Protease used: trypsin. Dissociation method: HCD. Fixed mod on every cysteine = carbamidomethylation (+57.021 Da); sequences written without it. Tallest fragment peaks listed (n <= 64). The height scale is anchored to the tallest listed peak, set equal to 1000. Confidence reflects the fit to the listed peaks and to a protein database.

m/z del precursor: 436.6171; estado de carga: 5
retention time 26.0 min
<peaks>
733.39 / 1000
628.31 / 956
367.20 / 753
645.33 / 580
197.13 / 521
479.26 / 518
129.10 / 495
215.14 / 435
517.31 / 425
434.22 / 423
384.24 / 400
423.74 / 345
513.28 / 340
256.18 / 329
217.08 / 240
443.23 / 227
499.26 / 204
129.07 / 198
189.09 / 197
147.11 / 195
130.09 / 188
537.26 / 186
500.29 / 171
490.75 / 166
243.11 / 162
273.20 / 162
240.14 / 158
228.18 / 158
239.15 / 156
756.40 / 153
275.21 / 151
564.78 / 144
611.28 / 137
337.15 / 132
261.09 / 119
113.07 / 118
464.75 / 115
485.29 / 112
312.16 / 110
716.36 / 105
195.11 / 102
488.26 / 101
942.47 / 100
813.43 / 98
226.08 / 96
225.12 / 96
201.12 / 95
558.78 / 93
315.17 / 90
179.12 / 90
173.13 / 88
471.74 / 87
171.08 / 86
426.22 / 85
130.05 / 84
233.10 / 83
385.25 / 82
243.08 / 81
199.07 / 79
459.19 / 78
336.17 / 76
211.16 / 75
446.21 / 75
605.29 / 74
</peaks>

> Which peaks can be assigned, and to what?
147.11 = y1; 275.21 = y2; 517.31 = y4; 733.39 = y6; 367.20 = y6^2; 423.74 = y7^2; 488.26 = y8^2; 256.18 = b2; 384.24 = b3; 513.28 = b4; 628.31 = b5; 756.40 = b6; 443.23 = b7^2; 537.26 = b9^2; 129.10 = y1-H2O; 130.09 = y1-NH3; 500.29 = y4-NH3; 716.36 = y6-NH3; 479.26 = y8-H2O^2; 239.15 = b2-NH3; 611.28 = b5-NH3; 434.22 = b7-H2O^2; 228.18 = a2; 485.29 = a4; 173.13 = IS-CO internal; 189.09 = SE-CO internal; 199.07 = SE-H2O internal; 201.12 = IS internal; 217.08 = SE internal; 233.10 = EM-CO internal; 243.08 = EM-H2O internal; 243.11 = NQ internal; 261.09 = EM internal; 446.21 = KEMG internal; 459.19 = SENQ internal

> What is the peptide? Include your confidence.
1) RVQEDKEMGMEISENQKK: confident, 99%

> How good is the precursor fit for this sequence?
The calculated value is m/z 436.6155, and the resulting error is +3.8 ppm.